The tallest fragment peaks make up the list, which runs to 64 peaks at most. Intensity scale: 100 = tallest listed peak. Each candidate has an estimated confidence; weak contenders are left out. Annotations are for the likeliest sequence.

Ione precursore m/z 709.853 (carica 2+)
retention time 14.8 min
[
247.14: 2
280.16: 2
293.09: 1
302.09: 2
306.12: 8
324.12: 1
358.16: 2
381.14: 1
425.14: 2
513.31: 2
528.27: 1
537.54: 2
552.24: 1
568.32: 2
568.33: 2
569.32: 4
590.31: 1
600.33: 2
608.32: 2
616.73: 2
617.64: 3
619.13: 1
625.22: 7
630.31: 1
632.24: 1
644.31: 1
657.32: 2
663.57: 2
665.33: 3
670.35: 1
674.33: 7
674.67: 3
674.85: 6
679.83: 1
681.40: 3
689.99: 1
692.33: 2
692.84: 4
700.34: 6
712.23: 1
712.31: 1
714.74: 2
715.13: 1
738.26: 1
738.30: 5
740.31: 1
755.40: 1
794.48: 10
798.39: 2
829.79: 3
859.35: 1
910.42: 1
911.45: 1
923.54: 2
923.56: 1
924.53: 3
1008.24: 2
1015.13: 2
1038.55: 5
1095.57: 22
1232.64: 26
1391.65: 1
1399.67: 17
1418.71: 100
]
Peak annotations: 302.09 -> internal GDE; 306.12 -> b3-H2O; 324.12 -> b3; 358.16 -> internal DEL; 381.14 -> b4; 425.14 -> internal DHGD; 568.32 -> y4; 608.32 -> y10-NH3^2; 625.22 -> b6; 665.33 -> y11-H2O^2; 674.33 -> y11^2; 681.40 -> y5; 738.30 -> b7; 794.48 -> y6; 923.54 -> y7; 1038.55 -> y8; 1095.57 -> y9; 1232.64 -> y10
First choice: ADHGDELLFVFR (prob. 99%)
Modified residues: none | Molecular formula: C65H95N17O19 | Matched intensity: 35% | Backbone bonds with an ion: 8 of 11 | Stretches of unproven order: F9-R12

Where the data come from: The proteins had been digested by trypsin.